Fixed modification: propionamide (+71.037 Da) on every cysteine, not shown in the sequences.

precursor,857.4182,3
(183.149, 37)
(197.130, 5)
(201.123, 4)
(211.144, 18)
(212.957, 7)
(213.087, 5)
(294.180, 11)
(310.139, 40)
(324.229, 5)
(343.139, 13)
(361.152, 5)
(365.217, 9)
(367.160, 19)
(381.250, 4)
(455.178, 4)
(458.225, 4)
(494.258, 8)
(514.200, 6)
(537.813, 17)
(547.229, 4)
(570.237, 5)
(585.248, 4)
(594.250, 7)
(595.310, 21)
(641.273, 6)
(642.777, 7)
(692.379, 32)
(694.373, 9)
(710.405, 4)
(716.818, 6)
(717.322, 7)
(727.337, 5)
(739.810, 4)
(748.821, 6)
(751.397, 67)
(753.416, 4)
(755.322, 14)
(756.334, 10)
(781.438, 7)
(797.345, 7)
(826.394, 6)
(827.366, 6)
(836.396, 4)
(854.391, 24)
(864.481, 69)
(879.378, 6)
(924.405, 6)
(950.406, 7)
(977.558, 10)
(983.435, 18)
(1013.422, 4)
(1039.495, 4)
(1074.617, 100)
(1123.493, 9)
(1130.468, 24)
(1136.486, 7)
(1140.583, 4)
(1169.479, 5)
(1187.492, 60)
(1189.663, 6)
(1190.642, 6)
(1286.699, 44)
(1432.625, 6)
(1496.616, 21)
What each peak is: 294.180 y2+ +FK | 365.217 y3+ +A | 494.258 y4+ +E | 595.310 y5+ +T | 694.373 y6+ +V | 751.397 y7+ +G | 864.481 y8+ +L | 977.558 y9+ +I | 1074.617 y10+ +P | 537.813 y10++ | 1286.699 y12+ +PD | 692.379 y13++ +P | 361.152 b3+ +SSW | 547.229 b4+ +W | 755.322 b6+ +AH | 854.391 b7+ +V | 983.435 b8+ +E | 1130.468 b9+ +M[Oxidation] | 1187.492 b10+ +G | 594.250 b10++ | 642.777 b11++ +P | 1496.616 b13+ +PD | 748.821 b13++ | 797.345 b14++ +P | 343.139 b3-H2O+ | 1123.493 b10-CH4SO+ | 1169.479 b10-H2O+ | 585.248 b10-H2O++ | 1432.625 b13-CH4SO+ | 739.810 b13-H2O++ | 826.394 a7+ | 183.149 int. PI-CO | 201.123 int. VT | 211.144 int. PI | 213.087 int. PD | 310.139 int. PPD | 324.229 int. PIL | 367.160 int. GPPD | 381.250 int. PILG
Putative peptide: SSWWAHVEM[Oxidation]GPPDPILGVTEAFK
ID confidence: 99%
Also possible: -
Formula: C119H172N28O34S
Backbone bonds with an ion: 17 of 22
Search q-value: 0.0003
Neutral mass: 2569.233 Da
Order taken from the database: S1-W3, A5-H6, P12-D13, F22-K23

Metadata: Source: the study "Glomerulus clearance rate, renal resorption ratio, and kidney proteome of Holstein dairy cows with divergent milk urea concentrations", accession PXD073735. Taxonomy: Bos taurus. Conditions of this sample: strain: German Holstein; material: kidney cortex and medulla; medium: total mixed ration, 15% crude protein. The proteins underwent trypsin digestion. MS used: Q Exactive HF.